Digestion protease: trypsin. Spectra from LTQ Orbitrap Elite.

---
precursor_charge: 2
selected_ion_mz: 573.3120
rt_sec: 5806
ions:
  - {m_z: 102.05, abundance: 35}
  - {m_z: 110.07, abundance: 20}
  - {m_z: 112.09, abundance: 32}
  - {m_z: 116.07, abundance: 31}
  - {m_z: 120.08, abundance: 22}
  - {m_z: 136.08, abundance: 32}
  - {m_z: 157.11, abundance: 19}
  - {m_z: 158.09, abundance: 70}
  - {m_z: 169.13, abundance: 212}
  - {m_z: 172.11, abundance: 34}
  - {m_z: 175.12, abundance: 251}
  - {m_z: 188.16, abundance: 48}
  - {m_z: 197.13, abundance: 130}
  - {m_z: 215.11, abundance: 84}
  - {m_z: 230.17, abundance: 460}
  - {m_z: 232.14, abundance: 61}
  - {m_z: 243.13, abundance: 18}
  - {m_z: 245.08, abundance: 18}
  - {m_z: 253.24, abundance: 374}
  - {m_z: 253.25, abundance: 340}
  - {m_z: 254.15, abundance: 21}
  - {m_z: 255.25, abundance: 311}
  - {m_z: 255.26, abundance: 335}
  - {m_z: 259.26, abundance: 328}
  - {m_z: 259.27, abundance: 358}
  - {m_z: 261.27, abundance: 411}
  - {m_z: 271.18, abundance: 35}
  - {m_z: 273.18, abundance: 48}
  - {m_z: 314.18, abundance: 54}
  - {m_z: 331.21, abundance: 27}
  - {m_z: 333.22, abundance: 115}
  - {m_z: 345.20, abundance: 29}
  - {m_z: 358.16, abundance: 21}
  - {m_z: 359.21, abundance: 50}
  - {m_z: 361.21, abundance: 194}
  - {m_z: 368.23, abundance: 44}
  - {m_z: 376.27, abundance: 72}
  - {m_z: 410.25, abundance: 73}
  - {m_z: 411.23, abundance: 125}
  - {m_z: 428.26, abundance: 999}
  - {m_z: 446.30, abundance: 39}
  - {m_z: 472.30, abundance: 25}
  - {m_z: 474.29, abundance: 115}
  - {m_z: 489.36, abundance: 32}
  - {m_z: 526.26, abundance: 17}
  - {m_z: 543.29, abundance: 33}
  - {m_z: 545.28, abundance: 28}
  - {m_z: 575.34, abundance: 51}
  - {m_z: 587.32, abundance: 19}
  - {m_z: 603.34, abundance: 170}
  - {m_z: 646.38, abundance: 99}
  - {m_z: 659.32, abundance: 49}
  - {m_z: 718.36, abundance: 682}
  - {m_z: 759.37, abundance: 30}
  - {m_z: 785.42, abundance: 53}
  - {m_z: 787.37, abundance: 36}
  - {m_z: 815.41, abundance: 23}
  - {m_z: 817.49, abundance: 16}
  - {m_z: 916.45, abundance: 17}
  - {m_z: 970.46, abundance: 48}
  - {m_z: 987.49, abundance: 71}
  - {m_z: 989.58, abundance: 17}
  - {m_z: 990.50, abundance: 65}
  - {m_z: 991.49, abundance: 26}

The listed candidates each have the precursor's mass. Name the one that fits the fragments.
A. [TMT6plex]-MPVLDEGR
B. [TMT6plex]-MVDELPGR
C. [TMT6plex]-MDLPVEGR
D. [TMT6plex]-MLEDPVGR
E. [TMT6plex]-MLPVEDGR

Best fit: D

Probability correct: 99%
Assigned peaks: 428.26: y4, 718.36: b4, 230.17: intact tag, 175.12: y1, 169.13: internal PV-CO, 361.21: b1, 603.34: b3, 197.13: internal PV, 411.23: y4-NH3, 333.22: a1, 474.29: b2, 215.11: y2-NH3, 410.25: y4-H2O, 158.09: y1-NH3, 232.14: y2, 314.18: y3-NH3, 785.42: y7, 575.34: a3, 446.30: a2, 102.05: imm E, 543.29: y5, 112.09: imm R-NH3, 331.21: y3, 815.41: b5, 358.16: internal LED, 254.15: internal PVG, 157.11: y1-H2O, 243.13: internal LE, 245.08: internal ED, 526.26: y5-NH3